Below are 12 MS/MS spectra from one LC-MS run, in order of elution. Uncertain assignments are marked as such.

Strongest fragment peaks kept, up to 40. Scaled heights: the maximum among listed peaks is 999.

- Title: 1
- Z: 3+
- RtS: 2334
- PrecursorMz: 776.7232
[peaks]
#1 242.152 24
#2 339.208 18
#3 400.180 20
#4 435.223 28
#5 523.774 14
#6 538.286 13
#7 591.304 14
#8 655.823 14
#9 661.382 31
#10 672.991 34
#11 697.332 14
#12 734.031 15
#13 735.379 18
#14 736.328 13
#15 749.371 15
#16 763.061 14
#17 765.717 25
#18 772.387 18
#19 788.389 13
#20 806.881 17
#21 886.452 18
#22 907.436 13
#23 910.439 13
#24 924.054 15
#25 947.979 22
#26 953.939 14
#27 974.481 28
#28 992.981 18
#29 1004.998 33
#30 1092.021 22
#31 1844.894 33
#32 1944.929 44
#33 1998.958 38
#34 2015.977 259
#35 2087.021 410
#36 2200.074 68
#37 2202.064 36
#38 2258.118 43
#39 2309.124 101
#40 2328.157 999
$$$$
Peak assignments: 242.15 b3, 435.22 y4, 655.82 b13++, 661.38 y6, 734.03 y20+++, 886.45 y8-H2O, 1092.02 y20-NH3++, 1844.89 y16-NH3, 1944.93 y17, 1998.96 y18-NH3, 2015.98 y18, 2087.02 y19, 2200.07 y20, 2328.16 prec
Best candidate: AGLAAT(-h2o)AESYKQHNQDLINSSK [10%] / AGLAATAESYKQHNQD(-h2o)LINSSK [10%] / AGLAATAES(-h2o)YKQHNQDLINSSK [10%] / AGLAATAE(-h2o)SYKQHNQDLINSSK [5%]

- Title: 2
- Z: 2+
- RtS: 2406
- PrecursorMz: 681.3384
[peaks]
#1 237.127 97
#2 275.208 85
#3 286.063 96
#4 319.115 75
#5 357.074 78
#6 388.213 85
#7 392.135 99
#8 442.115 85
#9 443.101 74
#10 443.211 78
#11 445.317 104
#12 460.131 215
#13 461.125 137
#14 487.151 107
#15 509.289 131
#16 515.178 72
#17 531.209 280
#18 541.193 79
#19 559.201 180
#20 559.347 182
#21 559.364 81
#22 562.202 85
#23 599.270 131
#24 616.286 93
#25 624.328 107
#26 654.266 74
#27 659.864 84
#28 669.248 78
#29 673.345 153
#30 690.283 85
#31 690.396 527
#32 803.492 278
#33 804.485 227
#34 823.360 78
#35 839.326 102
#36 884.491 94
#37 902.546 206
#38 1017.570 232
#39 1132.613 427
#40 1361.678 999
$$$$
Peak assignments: 275.21 y2, 442.12 b4-H2O, 443.10 b4-NH3, 443.21 DDVL internal, 445.32 y4, 460.13 b4, 509.29 y9++, 531.21 a5, 541.19 b5-H2O, 559.20 b5, 559.36 y5, 599.27 b11-H2O++, 624.33 y11++, 654.27 b6-H2O, 690.40 y6, 803.49 y7, 902.55 y8, 1017.57 y9, 1132.61 y10, 1361.68 prec
Best candidate: NDDDVLMNAVKK [99%]

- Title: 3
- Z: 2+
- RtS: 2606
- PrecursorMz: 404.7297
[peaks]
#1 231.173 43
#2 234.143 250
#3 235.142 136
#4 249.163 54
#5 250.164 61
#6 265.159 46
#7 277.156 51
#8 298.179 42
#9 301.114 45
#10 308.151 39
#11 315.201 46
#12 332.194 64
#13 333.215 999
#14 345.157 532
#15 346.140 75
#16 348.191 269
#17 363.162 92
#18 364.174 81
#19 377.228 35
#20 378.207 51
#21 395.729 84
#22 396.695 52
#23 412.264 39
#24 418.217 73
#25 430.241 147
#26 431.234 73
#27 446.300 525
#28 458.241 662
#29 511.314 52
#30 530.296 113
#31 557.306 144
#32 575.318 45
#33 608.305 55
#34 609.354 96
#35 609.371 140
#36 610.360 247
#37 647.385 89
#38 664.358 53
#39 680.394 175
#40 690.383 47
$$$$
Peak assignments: 234.14 y2, 277.16 YL internal, 315.20 y3-H2O, 332.19 y6-NH3++, 333.22 y3, 345.16 b3-H2O, 346.14 b3-NH3, 348.19 AYL internal, 363.16 b3, 395.73 prec-H2O++, 446.30 y4, 458.24 b4-H2O, 557.31 b5-H2O, 575.32 b5, 609.35 y5, 680.39 y6
Best candidate: QAYLVSK [98%]

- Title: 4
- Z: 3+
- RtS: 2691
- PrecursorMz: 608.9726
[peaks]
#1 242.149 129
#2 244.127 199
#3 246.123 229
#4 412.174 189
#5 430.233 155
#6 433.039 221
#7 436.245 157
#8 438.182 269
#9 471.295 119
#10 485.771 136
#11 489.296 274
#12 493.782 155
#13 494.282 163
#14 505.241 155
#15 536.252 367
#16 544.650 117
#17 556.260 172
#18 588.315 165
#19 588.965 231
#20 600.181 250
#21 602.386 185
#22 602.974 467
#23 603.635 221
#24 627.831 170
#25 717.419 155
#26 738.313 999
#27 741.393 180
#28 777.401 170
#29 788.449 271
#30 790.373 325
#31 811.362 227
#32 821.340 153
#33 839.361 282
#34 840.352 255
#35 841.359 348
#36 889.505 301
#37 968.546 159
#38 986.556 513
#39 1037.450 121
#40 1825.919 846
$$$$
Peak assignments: 436.25 y8-H2O++, 471.30 y4-H2O, 489.30 y4, 493.78 y9++, 494.28 y9++ M+1, 536.25 b4-H2O, 602.39 y5, 602.97 prec-H2O+++, 717.42 y6, 738.31 b6-H2O, 788.45 y7, 790.37 b14++, 811.36 a7, 821.34 b7-H2O, 839.36 b7, 889.51 y8, 968.55 y9-H2O, 986.56 y9, 1037.45 b9
Best candidate: QYYVSDT(-h2o)PTADIKDVK [45%] / QYYVS(-h2o)DTPTADIKDVK [25%] / QYYVSD(-h2o)TPTADIKDVK [15%]

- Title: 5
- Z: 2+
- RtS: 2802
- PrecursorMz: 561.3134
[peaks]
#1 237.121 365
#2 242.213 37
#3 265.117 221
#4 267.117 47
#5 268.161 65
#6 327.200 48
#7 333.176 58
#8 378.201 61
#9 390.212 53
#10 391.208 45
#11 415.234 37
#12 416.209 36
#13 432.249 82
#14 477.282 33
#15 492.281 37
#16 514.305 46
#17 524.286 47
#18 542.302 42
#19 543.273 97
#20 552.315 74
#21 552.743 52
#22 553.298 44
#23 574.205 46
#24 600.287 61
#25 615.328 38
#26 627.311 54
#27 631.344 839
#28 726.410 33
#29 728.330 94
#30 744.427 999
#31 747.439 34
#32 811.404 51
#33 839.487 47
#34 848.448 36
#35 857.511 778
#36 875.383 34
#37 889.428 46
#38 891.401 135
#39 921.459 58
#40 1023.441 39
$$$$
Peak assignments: 237.12 a2, 265.12 b2, 378.20 b3, 432.25 y4, 543.27 y5-NH3, 552.32 prec-H2O++, 631.34 y6, 744.43 y7, 857.51 y8
Best candidate: TYIIAQN(deam)GLK [75%]

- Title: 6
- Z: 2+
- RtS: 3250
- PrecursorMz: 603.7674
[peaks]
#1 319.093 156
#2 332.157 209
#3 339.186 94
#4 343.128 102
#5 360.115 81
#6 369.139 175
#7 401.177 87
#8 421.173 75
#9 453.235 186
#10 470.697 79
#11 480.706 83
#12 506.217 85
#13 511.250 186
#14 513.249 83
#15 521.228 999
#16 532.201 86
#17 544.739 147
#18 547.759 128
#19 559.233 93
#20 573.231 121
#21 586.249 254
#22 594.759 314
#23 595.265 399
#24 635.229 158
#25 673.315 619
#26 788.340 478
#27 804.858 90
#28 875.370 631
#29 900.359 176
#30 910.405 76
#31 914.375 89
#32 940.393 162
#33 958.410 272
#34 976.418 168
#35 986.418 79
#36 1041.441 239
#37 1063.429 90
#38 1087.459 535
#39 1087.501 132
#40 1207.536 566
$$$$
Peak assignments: 332.16 b3, 401.18 b4-H2O, 453.24 y3, 521.23 y9-H2O++, 594.76 prec-H2O++, 595.27 prec-H2O++ M+1, 673.32 y5, 788.34 y6, 875.37 y7, 958.41 y8-H2O, 976.42 y8, 1041.44 y9-H2O
Best candidate: FT(-h2o)TSDYGMFR [55%] / FTT(-h2o)SDYGMFR [30%]

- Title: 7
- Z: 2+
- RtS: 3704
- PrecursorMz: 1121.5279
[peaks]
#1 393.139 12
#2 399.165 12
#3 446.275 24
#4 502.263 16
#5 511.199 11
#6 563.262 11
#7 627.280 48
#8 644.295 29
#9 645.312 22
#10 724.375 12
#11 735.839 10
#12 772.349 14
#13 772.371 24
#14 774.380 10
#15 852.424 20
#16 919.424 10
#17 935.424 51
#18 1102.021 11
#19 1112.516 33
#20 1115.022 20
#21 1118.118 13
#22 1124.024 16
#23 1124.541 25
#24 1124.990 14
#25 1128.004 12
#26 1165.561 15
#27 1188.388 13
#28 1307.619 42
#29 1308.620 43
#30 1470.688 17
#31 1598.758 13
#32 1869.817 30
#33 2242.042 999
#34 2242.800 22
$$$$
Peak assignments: 399.17 b3-NH3, 446.28 y4, 627.28 b5-NH3, 644.30 b5, 645.31 y11-H2O++, 724.38 y6, 735.84 y12++, 772.37 b6, 852.42 y7, 935.42 b7, 1112.52 prec-H2O++, 1307.62 y11, 1308.62 y11 M+1, 1470.69 y12, 1598.76 y13, 2242.04 prec
Best candidate: QWTEVQYPQETQYDLTGR [90%]

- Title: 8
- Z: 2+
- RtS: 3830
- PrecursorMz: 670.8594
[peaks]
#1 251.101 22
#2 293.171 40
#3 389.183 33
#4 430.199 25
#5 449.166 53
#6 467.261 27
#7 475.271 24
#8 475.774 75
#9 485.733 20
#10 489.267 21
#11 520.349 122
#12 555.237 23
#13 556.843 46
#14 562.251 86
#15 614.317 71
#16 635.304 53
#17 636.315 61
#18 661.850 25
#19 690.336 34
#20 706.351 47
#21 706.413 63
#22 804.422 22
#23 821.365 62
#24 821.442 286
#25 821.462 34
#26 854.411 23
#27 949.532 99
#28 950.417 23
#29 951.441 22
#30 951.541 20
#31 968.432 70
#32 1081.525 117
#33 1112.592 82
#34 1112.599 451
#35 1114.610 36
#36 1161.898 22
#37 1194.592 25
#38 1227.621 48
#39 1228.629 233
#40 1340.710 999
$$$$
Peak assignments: 449.17 DADF internal, 475.27 y8++, 489.27 DFLL internal, 520.35 y4, 614.32 y10++, 635.30 b5, 661.85 prec-H2O++, 706.35 b6, 706.41 y6, 804.42 y7-NH3, 821.37 b7, 821.44 y7, 949.53 y8, 950.42 b8-H2O, 968.43 b8, 1081.53 b9, 1112.60 y9, 1194.59 b10, 1227.62 y10, 1340.71 prec
Best candidate: IDYKDADFLLK [99%]

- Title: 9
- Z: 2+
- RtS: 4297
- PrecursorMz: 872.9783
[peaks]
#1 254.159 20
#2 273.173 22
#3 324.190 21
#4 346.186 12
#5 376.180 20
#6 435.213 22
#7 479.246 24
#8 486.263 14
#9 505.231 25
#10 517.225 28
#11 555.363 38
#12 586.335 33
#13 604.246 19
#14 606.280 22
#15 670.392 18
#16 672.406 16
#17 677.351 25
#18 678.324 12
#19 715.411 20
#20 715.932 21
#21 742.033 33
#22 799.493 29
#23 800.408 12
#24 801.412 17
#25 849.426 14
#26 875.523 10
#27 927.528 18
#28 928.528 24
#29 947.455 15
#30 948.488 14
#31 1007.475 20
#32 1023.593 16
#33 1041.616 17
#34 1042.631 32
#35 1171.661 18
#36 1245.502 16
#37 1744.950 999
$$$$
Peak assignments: 555.36 y5, 670.39 y6, 715.41 y12++, 927.53 y8, 1023.59 y9-NH3, 1744.95 prec
Best candidate: VTDFIELEKN(deam)GIIPR [90%]

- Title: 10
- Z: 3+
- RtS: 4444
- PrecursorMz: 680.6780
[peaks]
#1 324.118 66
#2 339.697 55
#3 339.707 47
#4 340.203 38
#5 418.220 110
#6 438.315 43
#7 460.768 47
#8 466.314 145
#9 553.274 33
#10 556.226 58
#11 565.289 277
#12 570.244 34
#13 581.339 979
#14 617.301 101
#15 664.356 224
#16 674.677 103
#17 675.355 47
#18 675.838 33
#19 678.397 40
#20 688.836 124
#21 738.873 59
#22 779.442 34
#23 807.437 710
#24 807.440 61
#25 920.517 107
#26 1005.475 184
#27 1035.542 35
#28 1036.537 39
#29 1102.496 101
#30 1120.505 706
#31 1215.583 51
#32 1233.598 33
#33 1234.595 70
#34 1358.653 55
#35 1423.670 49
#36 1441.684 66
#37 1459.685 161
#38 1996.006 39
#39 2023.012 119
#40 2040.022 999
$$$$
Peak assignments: 339.70 b6++, 418.22 y3, 438.32 a4, 460.77 b8++, 466.31 b4, 565.29 y4, 581.34 b5, 617.30 y10++, 664.36 y5, 674.68 prec-H2O+++, 678.40 b6, 688.84 b12++, 779.44 a7, 807.44 b7, 920.52 b8, 1005.48 y8, 1035.54 b9, 1036.54 b9 M+1, 1102.50 y9-H2O, 1120.51 y9, 1215.58 y10-H2O, 1233.60 y10, 1358.65 b12-H2O, 1441.68 y12-H2O, 1459.69 y12, 2040.02 prec
Best candidate: RLPVDPEIDET(-h2o)EVFWGR [45%] / RLPVDPEIDE(-h2o)TEVFWGR [20%] / RLPVDPEIDETE(-h2o)VFWGR [20%]

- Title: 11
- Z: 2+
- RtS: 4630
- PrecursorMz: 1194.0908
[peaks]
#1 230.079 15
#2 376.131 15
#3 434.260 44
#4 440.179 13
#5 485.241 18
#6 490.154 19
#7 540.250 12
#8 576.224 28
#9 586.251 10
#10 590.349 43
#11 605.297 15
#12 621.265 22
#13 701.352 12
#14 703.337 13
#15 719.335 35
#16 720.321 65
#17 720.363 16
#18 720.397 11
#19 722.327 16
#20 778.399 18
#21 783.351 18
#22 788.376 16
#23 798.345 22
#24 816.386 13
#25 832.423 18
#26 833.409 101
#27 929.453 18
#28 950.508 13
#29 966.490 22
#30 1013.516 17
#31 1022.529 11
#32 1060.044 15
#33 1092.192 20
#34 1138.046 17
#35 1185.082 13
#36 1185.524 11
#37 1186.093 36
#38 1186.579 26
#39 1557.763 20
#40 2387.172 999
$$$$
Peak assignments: 434.26 y4, 440.18 b4-H2O, 590.35 y6, 720.32 b6, 720.36 y13-H2O++, 816.39 b7-NH3, 833.41 b7, 1013.52 y18-H2O++, 1022.53 y18++, 1185.08 prec-H2O++, 2387.17 prec
Best candidate: LDN(deam)NYVLPFNTFTQEGVTVSK [40%] / LDNN(deam)YVLPFNTFTQEGVTVSK [25%]

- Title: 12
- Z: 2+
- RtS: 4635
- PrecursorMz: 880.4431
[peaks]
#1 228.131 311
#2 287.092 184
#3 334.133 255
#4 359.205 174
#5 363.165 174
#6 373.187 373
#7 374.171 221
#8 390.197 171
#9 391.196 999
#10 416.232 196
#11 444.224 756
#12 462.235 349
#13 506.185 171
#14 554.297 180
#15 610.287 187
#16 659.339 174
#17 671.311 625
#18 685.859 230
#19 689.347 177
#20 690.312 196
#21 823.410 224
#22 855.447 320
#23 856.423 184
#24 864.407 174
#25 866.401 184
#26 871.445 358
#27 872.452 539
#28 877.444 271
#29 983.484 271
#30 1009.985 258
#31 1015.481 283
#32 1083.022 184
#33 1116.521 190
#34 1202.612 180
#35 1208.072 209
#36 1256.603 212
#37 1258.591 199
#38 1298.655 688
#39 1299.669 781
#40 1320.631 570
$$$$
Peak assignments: 228.13 b2, 373.19 b3-H2O, 374.17 b3-NH3, 391.20 b3, 444.22 b4-H2O, 462.24 b4, 671.31 y5, 855.45 y7, 871.45 prec-H2O++, 983.48 y9, 1258.59 b13-NH3, 1298.66 y12, 1299.67 y12 M+1
Best candidate: QVYAPFAGAAIGEYFR [85%]

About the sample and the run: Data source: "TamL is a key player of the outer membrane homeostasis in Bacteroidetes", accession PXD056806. The analysed material came from Flavobacterium johnsoniae. Experimental condition: medium: CYE medium. Digested with trypsin. The mass spectrometer was timsTOF Pro.